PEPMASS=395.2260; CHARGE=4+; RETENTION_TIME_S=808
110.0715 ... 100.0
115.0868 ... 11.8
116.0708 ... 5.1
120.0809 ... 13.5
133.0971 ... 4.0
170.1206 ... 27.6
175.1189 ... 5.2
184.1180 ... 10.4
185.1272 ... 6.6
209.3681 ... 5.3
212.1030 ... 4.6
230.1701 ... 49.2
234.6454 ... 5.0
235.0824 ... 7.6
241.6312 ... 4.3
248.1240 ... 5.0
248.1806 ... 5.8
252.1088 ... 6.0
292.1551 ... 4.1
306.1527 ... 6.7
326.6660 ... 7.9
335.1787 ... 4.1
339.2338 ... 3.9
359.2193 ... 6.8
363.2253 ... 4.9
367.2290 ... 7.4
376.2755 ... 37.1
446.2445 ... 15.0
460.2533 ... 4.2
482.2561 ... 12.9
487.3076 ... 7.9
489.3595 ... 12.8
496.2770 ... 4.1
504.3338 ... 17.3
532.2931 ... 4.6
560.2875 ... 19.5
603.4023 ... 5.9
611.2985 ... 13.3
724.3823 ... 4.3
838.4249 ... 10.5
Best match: (tmt)-HDEINHVQK(tmt) [secure]
Monoisotopic mass: 1576.8727 Da; Bond coverage: 8 of 8; Measured neutral mass: 1576.875 Da
Explained peaks:
110.0715 immonium H
184.1180 b1(2+)
230.1701 intact tag
241.6312 b2(2+)
252.1088 internal-NH
306.1527 b3(2+)
339.2338 a1
367.2290 b1
376.2755 y1
482.2561 b2
487.3076 y2-17
504.3338 y2
603.4023 y3
611.2985 b3
724.3823 b4
838.4249 b5

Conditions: Biological source: Homo sapiens. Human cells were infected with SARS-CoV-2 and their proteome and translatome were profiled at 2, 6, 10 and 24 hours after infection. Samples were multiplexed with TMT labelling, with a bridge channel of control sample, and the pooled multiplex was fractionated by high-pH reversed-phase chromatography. The digestion used trypsin. Recorded with HCD fragmentation (instrument: Q Exactive HF).